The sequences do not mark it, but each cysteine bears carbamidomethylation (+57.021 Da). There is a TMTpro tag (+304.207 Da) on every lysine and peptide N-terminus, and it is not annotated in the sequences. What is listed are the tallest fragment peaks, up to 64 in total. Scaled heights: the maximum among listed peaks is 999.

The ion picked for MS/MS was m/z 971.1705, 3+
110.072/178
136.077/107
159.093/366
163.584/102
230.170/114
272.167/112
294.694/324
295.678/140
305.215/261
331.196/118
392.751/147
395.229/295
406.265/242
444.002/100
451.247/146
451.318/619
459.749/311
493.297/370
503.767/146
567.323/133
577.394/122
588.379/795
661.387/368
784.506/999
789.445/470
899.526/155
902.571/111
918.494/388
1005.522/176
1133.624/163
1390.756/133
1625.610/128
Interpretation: TSPAQESCTVGVWAAYDPVHK (prob. 99%)
Molecular formula: C117[13C]14H201N29[15N]4O39S
Calculated monoisotopic mass: 2910.4831 Da
Precursor mass error: +2.2 ppm
Order not shown by the fragments: P3-A4, C8-V12, W13-A14, A15-Y16, P18-V19
Interpreted peaks:
451.318: y1
588.379: y2
294.694: y2(2+)
784.506: y4
392.751: y4(2+)
899.526: y5
1133.624: y7
567.323: y7(2+)
1390.756: y9
406.265: b1
493.297: b2
661.387: b4
789.445: b5
918.494: b6
1005.522: b7
110.072: imm H
136.077: imm Y
159.093: imm W
305.215: cleaved tag

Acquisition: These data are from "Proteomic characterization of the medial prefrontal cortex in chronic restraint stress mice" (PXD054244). The biological source of the sample is Mus musculus. Conditions of this sample: material: medial prefrontal cortex. Digest: trypsin. The peptides were measured on Orbitrap Fusion Lumos.